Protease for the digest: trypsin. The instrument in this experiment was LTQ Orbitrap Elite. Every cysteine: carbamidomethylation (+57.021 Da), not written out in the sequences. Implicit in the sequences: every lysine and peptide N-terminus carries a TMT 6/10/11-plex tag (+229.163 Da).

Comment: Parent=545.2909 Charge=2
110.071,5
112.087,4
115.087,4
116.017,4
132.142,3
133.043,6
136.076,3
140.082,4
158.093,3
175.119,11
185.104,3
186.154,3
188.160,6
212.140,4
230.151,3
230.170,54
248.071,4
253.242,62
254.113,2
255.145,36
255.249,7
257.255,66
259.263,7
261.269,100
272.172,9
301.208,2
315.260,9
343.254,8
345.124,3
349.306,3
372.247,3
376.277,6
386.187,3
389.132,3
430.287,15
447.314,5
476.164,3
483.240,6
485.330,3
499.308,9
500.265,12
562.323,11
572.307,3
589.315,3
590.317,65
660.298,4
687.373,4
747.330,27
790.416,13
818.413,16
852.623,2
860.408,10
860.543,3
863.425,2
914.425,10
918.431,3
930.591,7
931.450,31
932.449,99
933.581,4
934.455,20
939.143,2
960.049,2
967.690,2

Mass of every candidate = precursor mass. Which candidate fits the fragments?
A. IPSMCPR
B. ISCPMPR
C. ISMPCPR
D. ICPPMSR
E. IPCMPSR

Best fit: B

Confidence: almost certain, 99%
Peak labels:
R-NH3 immonium 112.09
C(cam) immonium 133.04
y1-NH3 158.09
y1 175.12
whole tag 230.17
y2-NH3 255.15
y2 272.17
a1 315.26
b1 343.25
internal-SCP 345.12
y3-NH3 386.19
internal-CPM 389.13
b2 430.29
internal-SCPM 476.16
y4-NH3 483.24
y4 500.27
a3 562.32
b3-H2O 572.31
b3 590.32
y5 660.30
b4 687.37
y6 747.33
a5 790.42
b5 818.41